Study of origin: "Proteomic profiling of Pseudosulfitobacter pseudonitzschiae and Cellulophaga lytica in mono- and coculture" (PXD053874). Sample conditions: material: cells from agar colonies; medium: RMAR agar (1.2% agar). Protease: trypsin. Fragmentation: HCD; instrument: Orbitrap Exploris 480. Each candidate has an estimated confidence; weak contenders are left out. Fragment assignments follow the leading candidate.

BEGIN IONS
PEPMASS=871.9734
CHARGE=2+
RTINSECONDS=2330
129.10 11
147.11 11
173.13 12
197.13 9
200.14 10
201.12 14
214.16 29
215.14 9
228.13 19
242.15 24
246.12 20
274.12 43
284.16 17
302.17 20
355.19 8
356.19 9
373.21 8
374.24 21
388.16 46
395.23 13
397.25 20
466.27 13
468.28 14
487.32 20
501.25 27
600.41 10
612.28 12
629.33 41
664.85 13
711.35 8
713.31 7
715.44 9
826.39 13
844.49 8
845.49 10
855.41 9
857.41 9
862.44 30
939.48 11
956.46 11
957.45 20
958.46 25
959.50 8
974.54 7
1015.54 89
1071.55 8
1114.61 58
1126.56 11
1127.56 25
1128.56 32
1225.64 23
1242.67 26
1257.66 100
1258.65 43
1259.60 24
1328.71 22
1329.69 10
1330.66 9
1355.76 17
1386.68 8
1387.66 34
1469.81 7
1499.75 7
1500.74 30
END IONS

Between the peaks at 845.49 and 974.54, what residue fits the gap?
Gap 129.05: glutamate (E), residue mass 129.04.

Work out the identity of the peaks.
147.11,y1
845.49,y7
974.54,y8
1257.66,y10
629.33,y10^2+
1328.71,y11
664.85,y11^2+
201.12,b2
302.17,b3
129.10,y1-H2O
200.14,y2-H2O
284.16,b3-H2O
397.25,b4-H2O
468.28,b5-H2O
173.13,a2
826.39,internal-PWEYHI

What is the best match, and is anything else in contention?
SLTLAPWEYHILTAK (confidence 90%)

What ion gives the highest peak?
mz=1257.66; ion=y10; description=the last 10 residues (PWEYHILTAK), charge 1+

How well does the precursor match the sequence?
The mass error is -4.6 ppm, as the calculated m/z is 871.9774.